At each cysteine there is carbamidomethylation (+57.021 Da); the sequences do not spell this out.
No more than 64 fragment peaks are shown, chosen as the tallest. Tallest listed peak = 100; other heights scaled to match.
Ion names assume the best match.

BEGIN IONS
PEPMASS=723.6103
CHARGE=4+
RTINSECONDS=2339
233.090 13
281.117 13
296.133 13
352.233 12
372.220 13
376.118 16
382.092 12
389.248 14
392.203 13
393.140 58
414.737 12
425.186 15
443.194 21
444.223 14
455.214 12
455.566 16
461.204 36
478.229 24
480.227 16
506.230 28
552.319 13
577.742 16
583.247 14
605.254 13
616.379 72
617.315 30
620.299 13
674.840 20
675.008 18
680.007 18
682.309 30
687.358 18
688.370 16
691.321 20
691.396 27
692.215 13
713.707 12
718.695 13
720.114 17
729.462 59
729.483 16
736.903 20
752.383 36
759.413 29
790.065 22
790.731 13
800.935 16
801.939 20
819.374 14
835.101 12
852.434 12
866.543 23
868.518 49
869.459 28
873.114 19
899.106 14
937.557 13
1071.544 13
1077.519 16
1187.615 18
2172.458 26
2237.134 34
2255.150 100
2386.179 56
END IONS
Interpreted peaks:
- 389.248: y3 +TIR
- 616.379: y6 +GGI
- 729.462: y7 +L
- 937.557: y9 +AH
- 687.358: y13^2
- 736.903: y14^2 +V
- 800.935: y15^2 +Q
- 869.459: y16^2 +H
- 718.695: y20^3
- 2255.150: y21 +T
- 752.383: y21^3
- 2386.179: y22 +M
- 393.140: b3 +YND
- 506.230: b4 +I
- 372.220: y3-NH3
- 2237.134: y21-H2O
- 376.118: b3-NH3
- 819.374: b7-H2O
- 478.229: a4
- 461.204: internal-DIMT
Interpretation: YNDIMTVDTTHQVFSSDAHLGGITIR
Confidence: 0.90
Mods: none
Formula: C125H195N35O42S
Calculated monoisotopic mass: 2890.3920 Da
Matched intensity: 46%
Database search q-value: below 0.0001
Protein's organism: Caulobacter vibrioides
Neutral mass: 2890.412 Da

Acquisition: The sample originates from Caulobacter vibrioides NA1000. Conditions of this sample: strain: NA1000; material: whole cells. Protease used: trypsin. Instrument for these spectra: timsTOF Pro.